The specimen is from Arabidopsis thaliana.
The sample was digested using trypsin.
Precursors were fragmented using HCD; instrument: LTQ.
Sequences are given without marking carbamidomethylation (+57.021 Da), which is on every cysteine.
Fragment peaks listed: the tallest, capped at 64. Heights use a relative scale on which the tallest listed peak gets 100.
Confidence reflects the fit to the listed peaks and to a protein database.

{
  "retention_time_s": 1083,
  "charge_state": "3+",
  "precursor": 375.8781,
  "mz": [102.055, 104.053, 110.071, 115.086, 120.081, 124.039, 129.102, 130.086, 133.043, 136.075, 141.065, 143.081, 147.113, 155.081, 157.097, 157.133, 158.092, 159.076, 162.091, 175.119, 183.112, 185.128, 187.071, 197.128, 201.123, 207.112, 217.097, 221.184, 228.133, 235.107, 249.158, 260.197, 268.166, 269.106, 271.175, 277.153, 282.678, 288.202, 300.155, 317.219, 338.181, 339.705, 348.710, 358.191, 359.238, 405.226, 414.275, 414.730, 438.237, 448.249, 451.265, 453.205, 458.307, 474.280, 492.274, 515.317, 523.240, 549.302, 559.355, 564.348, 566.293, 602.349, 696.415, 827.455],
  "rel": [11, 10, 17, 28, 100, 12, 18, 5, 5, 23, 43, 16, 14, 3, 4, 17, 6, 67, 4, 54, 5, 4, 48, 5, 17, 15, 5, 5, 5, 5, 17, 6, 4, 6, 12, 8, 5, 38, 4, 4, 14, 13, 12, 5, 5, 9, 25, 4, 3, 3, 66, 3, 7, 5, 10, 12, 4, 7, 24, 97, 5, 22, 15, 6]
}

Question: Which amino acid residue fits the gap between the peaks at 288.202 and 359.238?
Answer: They sit 71.036 apart, and that matches alanine (A) (residue mass 71.037).

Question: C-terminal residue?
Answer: Arginine, i.e. R.

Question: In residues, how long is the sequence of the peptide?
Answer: 11 residues long.

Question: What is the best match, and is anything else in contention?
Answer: AAGVMHTVALR
Confidence in the match: high

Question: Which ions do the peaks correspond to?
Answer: y1 175.119, y2 288.202, a2 115.086, y5 559.355, imm. H 110.071, b2 143.081, y6 696.415, int(HTV) 338.181, y6-H2O²⁺ 339.705, y6²⁺ 348.710, y2-NH3 271.175, y9²⁺ 492.274, imm. M 104.053, y7-H2O²⁺ 405.226, y4 458.307, y1-NH3 158.092, y7 827.455, y3 359.238, int(AGV) 228.133

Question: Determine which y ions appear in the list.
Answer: y1, y2, y3, y4, y5, y6, y7 and y9.

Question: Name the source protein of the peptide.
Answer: Plastidial pyruvate kinase 2 (PKP2, Q9FLW9), residues 429 to 439 (other genes whose proteins hold it: 1).

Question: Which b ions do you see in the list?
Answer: b2.

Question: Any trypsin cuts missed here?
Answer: Count: 0.